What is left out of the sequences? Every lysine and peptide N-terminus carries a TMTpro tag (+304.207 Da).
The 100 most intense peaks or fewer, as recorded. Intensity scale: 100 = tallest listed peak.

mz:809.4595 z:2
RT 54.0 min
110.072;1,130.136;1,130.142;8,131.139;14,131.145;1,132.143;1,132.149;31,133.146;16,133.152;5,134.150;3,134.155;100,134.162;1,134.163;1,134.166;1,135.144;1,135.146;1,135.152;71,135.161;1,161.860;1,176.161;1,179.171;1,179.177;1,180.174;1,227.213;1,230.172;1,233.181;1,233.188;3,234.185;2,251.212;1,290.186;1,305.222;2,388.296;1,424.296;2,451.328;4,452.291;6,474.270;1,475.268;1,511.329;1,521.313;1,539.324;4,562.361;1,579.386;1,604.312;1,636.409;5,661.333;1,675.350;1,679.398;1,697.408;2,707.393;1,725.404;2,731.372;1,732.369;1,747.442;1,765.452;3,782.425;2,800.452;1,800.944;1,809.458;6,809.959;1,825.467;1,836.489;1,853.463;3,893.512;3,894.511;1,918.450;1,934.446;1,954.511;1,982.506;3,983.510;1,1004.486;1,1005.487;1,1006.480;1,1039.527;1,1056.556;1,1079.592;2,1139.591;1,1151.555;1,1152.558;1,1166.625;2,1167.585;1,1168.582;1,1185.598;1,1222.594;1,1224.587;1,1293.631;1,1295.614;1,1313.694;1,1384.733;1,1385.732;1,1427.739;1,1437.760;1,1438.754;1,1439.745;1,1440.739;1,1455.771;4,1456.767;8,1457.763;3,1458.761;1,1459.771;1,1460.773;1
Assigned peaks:
- tag reporter, 134.155
- tag reporter, 135.152
- tag reporter, 132.149
- tag reporter, 133.146
- tag reporter, 131.139
- tag reporter, 130.142
- precursor^2, 809.458
- b1, 452.291
- tag reporter, 133.152
- y3, 636.409
- y1, 451.328
- b2, 539.324
- y6, 893.512
- tag reporter, 134.150
- b6, 982.506
- b5, 853.463
- y4, 765.452
- y8, 1166.625
- a1, 424.296
- b4, 782.425
- a3, 697.408
- b3, 725.404
- y7, 1079.592
- y5, 836.489
- b8, 1167.585
- tag reporter, 131.145
- b7, 1039.527
- y2, 579.386
- precursor^2+i, 809.959
- a5, 825.467
- tag reporter, 132.143
- a2, 511.329
- a6, 954.511
- b2-H2O, 521.313
- b3-H2O, 707.393
- tag reporter, 135.146
- tag reporter, 135.144
- a8, 1139.591
- y4-H2O, 747.442
- precursor-H2O^2, 800.452
- tag reporter, 135.161
- y6+i, 894.511
- y2-NH3, 562.361
- tag reporter, 130.136
- b6+i, 983.510
- b8+i, 1168.582
Matches:
1. FSWGAEGQK: secure
Molecular formula: C62[13C]14H114N14[15N]4O20
Calculated mass: 1616.8808 Da
Error: +14.6 ppm
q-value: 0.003
Stretches of unproven order: none

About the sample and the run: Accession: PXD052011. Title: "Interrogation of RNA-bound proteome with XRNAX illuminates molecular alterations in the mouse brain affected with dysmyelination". Sample species: Mus musculus. Experimental condition: material: whole brain. The protease used was trypsin. Precursors were fragmented using HCD; instrument: Q Exactive HF-X.